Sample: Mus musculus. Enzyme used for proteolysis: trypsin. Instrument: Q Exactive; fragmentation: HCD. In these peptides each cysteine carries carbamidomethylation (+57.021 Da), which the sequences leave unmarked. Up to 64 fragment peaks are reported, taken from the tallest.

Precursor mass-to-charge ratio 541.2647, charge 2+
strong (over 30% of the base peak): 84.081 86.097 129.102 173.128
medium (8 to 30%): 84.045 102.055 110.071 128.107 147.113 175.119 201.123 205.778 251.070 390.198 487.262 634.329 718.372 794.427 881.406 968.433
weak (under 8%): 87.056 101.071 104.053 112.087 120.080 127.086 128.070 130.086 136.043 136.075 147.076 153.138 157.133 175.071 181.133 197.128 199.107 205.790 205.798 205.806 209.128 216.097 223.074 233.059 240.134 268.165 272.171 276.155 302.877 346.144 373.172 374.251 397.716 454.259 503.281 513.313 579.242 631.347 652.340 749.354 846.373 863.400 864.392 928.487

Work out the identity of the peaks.
- y1, 147.113
- y2, 276.155
- y3, 390.198
- y4, 503.281
- y6, 718.372
- y7, 881.406
- y8, 968.433
- b2, 201.123
- b5, 579.242
- y1-H2O, 129.102
- y1-NH3, 130.086
- y3-NH3, 373.172
- b3-H2O, 346.144
- a2, 173.128
- internal SQ, 216.097
- internal SM(diox)-CO, 223.074
- internal SM(diox)-H2O, 233.059
- internal SM(diox), 251.070
- imm(E-H2O), 84.045
- imm(K-NH3), 84.081
- imm(L/I), 86.097
- imm(N), 87.056
- imm(Q), 101.071
- imm(E), 102.055
- imm(M), 104.053

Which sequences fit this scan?
LSM(diox)SQLNEK
Match confidence: 90%

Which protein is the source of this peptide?
ATP-dependent RNA helicase A (Dhx9, O70133), residues 624 to 632.